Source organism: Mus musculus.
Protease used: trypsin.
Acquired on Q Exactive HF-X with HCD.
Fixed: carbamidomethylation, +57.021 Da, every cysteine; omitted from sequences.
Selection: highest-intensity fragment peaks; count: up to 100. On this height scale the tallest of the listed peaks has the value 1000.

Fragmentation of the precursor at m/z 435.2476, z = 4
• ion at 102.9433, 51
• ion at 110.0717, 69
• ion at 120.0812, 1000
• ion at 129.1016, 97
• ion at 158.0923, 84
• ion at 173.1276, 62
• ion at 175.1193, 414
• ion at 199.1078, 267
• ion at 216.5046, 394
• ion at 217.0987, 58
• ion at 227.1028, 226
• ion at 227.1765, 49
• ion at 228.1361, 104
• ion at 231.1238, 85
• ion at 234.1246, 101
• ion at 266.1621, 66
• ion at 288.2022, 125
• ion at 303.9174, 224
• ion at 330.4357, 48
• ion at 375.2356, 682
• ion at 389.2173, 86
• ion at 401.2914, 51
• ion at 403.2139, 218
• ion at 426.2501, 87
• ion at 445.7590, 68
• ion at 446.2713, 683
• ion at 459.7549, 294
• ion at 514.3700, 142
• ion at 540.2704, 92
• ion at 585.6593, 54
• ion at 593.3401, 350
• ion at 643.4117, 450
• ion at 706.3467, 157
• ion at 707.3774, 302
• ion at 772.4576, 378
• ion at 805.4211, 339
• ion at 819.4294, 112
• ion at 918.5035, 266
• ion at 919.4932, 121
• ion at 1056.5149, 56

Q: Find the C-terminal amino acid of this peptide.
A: Arginine, written R.

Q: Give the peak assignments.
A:
y1+	175.1193
y2+	288.2022
y3+	375.2356
y4+	446.2713
y5+	593.3401
y6+	707.3774
b2+	266.1621
b6+	706.3467
b7+	805.4211
b7++	403.2139
b8+	918.5035
b8++	459.7549
y1-NH3+	158.0923
int(PE-CO)	199.1078
int(PE)	227.1028
int(LI)	227.1765
int(IN)	228.1361
imm H	110.0717
imm F	120.0812

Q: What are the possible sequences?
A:
1) KHPEVDVLINFASLR [high, 99%]